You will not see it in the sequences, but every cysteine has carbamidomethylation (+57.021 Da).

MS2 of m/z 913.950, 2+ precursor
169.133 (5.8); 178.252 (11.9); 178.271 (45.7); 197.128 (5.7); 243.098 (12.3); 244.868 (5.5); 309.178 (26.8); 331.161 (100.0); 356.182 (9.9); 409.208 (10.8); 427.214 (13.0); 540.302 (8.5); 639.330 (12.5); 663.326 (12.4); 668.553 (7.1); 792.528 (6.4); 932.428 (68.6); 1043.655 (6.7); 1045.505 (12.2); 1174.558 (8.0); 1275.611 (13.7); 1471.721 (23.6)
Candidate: (+42.01)-AELPVTELPGDALCSGR, probability 90%
Modifications: acetylation on the N-terminus
Explained intensity: 40%
Matched peaks:
mz,ion
663.326,y6
932.428,y9
1045.505,y10
1174.558,y11
1275.611,y12
1471.721,y14
243.098,b2
356.182,b3
540.302,int PVTEL

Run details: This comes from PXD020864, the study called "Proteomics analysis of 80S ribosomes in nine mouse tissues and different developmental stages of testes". Organism of origin: Mus musculus. Conditions of this sample: material: kidney; time: adult; extract: 80S ribosome (monosome) proteins. Peptides were generated by digestion with trypsin. Instrument used: Orbitrap Fusion Lumos. Fragmentation used: HCD.